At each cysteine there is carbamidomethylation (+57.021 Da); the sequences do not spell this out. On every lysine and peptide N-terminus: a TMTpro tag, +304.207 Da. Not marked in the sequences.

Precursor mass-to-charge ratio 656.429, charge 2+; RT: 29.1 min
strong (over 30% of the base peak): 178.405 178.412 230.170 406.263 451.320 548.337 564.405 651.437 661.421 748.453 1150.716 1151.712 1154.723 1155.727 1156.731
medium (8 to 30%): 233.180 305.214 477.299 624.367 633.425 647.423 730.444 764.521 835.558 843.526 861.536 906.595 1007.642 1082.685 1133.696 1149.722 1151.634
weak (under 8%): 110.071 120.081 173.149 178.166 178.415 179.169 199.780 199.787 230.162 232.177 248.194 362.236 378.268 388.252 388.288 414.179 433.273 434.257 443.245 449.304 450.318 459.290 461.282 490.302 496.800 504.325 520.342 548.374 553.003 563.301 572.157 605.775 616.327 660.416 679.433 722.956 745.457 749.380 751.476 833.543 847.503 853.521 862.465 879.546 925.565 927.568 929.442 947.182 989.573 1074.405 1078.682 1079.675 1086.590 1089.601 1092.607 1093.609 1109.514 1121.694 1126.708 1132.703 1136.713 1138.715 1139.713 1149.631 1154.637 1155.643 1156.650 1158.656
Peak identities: 451.320 -> y1, 564.405 -> y2, 651.437 -> y3, 764.521 -> y4, 835.558 -> y5, 906.595 -> y6, 406.263 -> b1, 477.299 -> b2, 548.337 -> b3, 661.421 -> b4, 748.453 -> b5, 861.536 -> b6, 633.425 -> y3-18, 459.290 -> b2-18, 730.444 -> b5-18, 843.526 -> b6-18, 378.268 -> a1, 449.304 -> a2, 520.342 -> a3, 833.543 -> a6, 647.423 -> precursor-18^2, 305.214 -> tag ion
Peptide matches:
- TAALSLK (prob. 0.99)
Calculated mass: 1310.8419 Da
Bond coverage: 6 of 6
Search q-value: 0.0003
From protein: Brefeldin A-inhibited guanine nucleotide-exchange protein 3 (ARFGEF3, Q5TH69)
Protein's organism: Homo sapiens
Observed mass: 1310.843 Da
Order not fixed by the main ion series: none

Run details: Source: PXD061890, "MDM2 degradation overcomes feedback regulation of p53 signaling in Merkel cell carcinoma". The sample derives from Homo sapiens. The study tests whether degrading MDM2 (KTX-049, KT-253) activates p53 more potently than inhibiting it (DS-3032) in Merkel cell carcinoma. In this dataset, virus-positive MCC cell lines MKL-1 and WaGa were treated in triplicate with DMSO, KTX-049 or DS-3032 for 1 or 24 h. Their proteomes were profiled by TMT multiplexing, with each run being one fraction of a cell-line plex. Proteins were proteolysed with trypsin. Instrument = Orbitrap Fusion Lumos; fragmentation = HCD.